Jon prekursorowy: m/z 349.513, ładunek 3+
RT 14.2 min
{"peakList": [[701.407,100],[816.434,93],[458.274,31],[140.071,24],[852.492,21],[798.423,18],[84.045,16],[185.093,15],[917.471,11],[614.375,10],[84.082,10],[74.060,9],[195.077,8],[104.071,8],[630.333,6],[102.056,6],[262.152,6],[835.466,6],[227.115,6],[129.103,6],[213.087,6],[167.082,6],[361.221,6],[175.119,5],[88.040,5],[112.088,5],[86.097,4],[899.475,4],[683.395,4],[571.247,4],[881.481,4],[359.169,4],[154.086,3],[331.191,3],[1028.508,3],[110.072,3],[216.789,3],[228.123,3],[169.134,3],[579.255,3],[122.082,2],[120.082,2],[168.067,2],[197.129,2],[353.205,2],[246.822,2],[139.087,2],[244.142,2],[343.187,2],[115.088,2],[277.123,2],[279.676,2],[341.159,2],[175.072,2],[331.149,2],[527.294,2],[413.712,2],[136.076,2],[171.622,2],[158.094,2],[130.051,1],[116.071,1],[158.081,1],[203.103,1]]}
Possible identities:
* ETDSRPVSR | secure
PTMs: none | Theoretical neutral mass: 1045.5152 Da | Matched intensity: 64% | Bonds covered: 7 of 8 | Source protein: Condensin-2 complex subunit G2 (NCAPG2, Q86XI2) | Neutral mass: 1045.517 Da | Order not shown by the fragments: E1-T2
Marked peaks:
ion	m/z
imm. T	74.060
imm. E-H2O	84.045
imm. D	88.040
a1	102.056
imm. R-NH3	112.088
y1-NH3	158.094
internal PV-CO	169.134
y1	175.119
internal PV	197.129
a2	203.103
b2-H2O	213.087
y2-H2O	244.142
y2	262.152
internal DSR-H2O	341.159
internal DSR	359.169
y3	361.221
y4	458.274
b5-H2O	571.247
y5	614.375
y6-H2O	683.395
y6	701.407
y7-H2O	798.423
y7	816.434
y8-H2O	899.475

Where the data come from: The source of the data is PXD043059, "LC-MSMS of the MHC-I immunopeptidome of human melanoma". Sample from Homo sapiens. The sample: extract: MHC class I immunoprecipitated peptides. Enzyme: none (no digestion step). The mass spectrometer was orbitrap.